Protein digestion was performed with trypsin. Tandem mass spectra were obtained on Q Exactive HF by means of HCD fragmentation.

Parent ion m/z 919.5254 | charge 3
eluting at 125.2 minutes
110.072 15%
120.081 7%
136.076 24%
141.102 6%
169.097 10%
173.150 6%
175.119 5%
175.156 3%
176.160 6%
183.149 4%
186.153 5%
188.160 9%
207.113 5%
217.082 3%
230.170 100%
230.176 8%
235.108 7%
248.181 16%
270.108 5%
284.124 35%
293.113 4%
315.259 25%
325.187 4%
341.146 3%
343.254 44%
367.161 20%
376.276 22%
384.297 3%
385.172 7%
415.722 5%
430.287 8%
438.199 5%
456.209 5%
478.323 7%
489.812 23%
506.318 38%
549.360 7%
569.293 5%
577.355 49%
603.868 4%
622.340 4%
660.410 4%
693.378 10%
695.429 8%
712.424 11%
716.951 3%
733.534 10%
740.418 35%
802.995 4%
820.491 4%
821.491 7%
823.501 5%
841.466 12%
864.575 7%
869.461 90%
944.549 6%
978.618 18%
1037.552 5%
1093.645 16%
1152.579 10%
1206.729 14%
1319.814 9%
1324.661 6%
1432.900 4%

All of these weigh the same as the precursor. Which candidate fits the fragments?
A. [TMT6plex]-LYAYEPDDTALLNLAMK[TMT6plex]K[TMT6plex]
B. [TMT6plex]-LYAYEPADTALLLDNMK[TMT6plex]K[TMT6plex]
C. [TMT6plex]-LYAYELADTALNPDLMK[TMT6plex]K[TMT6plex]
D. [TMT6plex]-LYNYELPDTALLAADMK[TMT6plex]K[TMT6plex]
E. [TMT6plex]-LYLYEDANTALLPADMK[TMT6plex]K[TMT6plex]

B

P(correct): 0.99
Explained peaks: 376.276 is y1+ +K[TMT6plex], 733.534 is y2+ +K[TMT6plex], 864.575 is y3+ +M, 978.618 is y4+ +N, 489.812 is y4++, 1093.645 is y5+ +D, 1206.729 is y6+ +L, 603.868 is y6++, 1319.814 is y7+ +L, 660.410 is y7++, 1432.900 is y8+ +L, 716.951 is y8++, 802.995 is y10++ +TA, 944.549 is y13++ +PAD, 343.254 is b1+ +[TMT6plex]-L, 506.318 is b2+ +Y, 577.355 is b3+ +A, 740.418 is b4+ +Y, 869.461 is b5+ +E, 1037.552 is b7+ +PA, 1152.579 is b8+ +D, 1324.661 is b10+ +TA, 315.259 is a1+, 478.323 is a2+, 549.360 is a3+, 712.424 is a4+, 841.466 is a5+, 141.102 is internal PA-CO, 169.097 is internal PA, 207.113 is internal YA-CO, 217.082 is internal DT, 235.108 is internal YA, 284.124 is internal PAD, 293.113 is internal YE, 385.172 is internal PADT, 456.209 is internal PADTA, 569.293 is internal PADTAL, 136.076 is immonium Y, 230.170 is tag ion